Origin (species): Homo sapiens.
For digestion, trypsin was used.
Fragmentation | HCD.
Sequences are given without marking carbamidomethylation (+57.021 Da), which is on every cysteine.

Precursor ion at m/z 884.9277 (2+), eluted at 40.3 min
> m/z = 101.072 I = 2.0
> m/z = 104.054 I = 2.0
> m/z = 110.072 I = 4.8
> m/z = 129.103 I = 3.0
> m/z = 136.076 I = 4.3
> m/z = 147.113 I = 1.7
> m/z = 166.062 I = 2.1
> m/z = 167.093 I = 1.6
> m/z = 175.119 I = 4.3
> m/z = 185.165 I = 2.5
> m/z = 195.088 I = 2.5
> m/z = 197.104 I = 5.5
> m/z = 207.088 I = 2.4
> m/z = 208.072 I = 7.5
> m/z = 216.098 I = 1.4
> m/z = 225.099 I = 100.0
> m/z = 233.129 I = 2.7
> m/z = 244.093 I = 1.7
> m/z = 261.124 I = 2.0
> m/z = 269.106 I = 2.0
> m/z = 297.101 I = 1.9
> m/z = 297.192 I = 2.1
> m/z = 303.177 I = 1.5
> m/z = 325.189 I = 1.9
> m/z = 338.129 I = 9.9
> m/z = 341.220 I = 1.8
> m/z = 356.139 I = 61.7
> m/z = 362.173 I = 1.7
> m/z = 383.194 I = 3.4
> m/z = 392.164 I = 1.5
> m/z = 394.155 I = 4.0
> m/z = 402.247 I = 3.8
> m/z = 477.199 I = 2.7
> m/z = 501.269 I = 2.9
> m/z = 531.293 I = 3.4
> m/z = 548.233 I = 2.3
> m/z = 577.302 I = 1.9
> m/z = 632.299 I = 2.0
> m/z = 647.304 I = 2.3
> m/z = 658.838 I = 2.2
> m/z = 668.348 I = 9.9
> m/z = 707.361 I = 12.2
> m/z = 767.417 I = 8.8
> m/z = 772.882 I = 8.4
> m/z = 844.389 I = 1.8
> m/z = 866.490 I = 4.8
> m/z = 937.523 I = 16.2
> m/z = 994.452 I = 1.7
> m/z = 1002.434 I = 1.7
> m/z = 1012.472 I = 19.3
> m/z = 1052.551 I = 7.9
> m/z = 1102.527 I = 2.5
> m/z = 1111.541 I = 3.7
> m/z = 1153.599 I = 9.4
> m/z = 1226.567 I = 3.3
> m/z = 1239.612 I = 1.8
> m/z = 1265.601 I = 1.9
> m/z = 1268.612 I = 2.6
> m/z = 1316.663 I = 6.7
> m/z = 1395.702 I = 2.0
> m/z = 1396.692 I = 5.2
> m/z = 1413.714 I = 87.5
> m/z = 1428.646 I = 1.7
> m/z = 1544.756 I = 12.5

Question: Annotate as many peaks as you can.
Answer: 175.119 [y1+ +R] | 303.177 [y2+ +Q] | 402.247 [y3+ +V] | 531.293 [y4+ +E] | 668.348 [y5+ +H] | 767.417 [y6+ +V] | 866.490 [y7+ +V] | 937.523 [y8+ +A] | 1052.551 [y9+ +D] | 1153.599 [y10+ +T] | 577.302 [y10++] | 1316.663 [y11+ +Y] | 658.838 [y11++] | 1413.714 [y12+ +P] | 707.361 [y12++] | 1544.756 [y13+ +M] | 772.882 [y13++] | 225.099 [b2+ +SH] | 356.139 [b3+ +M] | 1002.434 [b9+] | 1395.702 [y12-H2O+] | 1396.692 [y12-NH3+] | 207.088 [b2-H2O+] | 338.129 [b3-H2O+] | 197.104 [a2+] | 233.129 [PY-CO internal] | 261.124 [PY internal] | 269.106 [HM internal] | 362.173 [PYT internal] | 392.164 [MPY internal] | 477.199 [PYTD internal] | 548.233 [PYTDA internal] | 647.304 [PYTDAV internal] | 101.072 [Imm-Q] | 104.054 [Imm-M] | 110.072 [Imm-H] | 136.076 [Imm-Y]

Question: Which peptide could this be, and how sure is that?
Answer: SHMPYTDAVVHEVQR (prob. 99%)